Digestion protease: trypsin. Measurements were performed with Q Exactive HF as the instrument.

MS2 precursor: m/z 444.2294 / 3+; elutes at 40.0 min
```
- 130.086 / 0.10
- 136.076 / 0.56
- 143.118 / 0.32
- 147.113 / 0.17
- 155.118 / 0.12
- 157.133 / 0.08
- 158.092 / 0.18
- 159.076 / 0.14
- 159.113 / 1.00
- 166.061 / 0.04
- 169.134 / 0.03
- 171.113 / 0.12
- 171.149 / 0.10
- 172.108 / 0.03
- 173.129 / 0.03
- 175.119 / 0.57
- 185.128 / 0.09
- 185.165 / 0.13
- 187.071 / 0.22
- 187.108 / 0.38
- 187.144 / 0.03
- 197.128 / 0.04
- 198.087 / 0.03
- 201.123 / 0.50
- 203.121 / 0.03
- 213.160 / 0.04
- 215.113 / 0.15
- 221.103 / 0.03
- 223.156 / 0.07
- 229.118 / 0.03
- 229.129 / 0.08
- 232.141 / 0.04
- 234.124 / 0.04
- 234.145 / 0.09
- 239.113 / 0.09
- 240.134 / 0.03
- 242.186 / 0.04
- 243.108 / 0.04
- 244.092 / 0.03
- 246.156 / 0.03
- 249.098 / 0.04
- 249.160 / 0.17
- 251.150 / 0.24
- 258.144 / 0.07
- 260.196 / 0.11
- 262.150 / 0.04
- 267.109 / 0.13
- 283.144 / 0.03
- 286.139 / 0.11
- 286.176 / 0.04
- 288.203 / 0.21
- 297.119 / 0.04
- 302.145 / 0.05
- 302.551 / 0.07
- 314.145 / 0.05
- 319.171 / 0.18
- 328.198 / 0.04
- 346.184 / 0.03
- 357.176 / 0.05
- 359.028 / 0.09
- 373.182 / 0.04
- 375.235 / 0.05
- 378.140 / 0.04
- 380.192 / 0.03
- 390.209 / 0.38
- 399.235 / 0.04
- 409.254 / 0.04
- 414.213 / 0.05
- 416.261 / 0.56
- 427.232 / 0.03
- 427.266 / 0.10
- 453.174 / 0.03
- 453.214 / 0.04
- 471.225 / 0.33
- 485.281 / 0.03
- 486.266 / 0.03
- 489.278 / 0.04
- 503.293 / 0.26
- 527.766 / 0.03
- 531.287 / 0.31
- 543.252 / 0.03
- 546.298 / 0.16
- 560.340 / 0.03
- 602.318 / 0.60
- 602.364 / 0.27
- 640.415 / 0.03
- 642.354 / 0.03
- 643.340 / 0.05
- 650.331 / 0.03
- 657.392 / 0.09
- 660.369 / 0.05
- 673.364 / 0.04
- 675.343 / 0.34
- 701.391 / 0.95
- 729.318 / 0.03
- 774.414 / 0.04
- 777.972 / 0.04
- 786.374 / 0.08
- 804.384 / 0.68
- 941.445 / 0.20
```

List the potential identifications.
IYLHEEGVAGSR 0.99

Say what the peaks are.
y(1)+ = 175.119, y(2)+ = 262.150, y(3)+ = 319.171, y(4)+ = 390.209, y(5)+ = 489.278, y(6)+ = 546.298, y(7)+ = 675.343, y(8)+ = 804.384, y(9)+ = 941.445, y(9)++ = 471.225, y(10)++ = 527.766, y(1)-NH3+ = 158.092, y(3)-NH3+ = 302.145, y(4)-NH3+ = 373.182, y(8)-H2O+ = 786.374, a(2)+ = 249.160, internal-EGV = 286.139, internal-EGVA = 357.176, internal-LHE = 380.192, internal-YLH = 414.213, internal-HEEG = 453.174, internal-YLHE = 543.252, immonium Y = 136.076

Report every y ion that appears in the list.
y1, y2, y3, y4, y5, y6, y7, y8, y9 and y10.

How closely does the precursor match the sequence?
Calculation gives m/z 444.2298, hence an error of -1.0 ppm.

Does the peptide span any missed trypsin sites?
It has none.